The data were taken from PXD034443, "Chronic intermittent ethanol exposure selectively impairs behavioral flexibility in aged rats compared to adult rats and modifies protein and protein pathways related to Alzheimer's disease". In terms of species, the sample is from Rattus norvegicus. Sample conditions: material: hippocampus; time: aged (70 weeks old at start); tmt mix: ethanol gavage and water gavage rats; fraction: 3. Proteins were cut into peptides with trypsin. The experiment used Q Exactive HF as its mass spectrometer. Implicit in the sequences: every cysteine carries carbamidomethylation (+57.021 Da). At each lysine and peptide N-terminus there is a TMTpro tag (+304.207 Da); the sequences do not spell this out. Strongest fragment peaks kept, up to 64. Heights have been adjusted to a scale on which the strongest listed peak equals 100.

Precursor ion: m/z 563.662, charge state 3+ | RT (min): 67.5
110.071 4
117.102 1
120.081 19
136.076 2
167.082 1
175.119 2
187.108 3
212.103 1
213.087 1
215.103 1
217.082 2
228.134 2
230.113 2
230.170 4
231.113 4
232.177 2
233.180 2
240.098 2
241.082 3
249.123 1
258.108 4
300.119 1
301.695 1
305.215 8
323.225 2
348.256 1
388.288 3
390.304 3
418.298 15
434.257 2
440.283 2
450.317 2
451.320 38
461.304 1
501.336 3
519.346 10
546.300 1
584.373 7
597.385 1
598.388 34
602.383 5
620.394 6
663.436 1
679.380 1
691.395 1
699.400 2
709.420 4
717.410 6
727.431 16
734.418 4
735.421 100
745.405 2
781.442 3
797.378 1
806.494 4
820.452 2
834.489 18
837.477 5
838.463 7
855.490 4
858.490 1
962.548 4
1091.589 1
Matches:
  LTTDVQEFK (99%)
Monoisotopic mass: 1687.9642 Da | Intensity explained: 82% | Species: Rattus norvegicus | Observed mass: 1687.964 Da
Assigned peaks:
- 735.421: b4
- 451.320: y1
- 598.388: y2
- 120.081: immonium F
- 834.489: b5
- 727.431: y3
- 418.298: b1
- 519.346: b2
- 305.215: cleaved tag
- 838.463: y4-NH3
- 620.394: b3
- 717.410: b4-H2O
- 602.383: b3-H2O
- 837.477: y4-H2O
- 258.108: int. QE
- 709.420: y3-H2O
- 806.494: a5
- 962.548: b6
- 855.490: y4
- 187.108: int. DV-CO
- 390.304: a1
- 501.336: b2-H2O
- 228.134: int. VQ
- 217.082: int. TD
- 240.098: int. QE-H2O
- 230.113: int. QE-CO
- 1091.589: b7
- 215.103: int. DV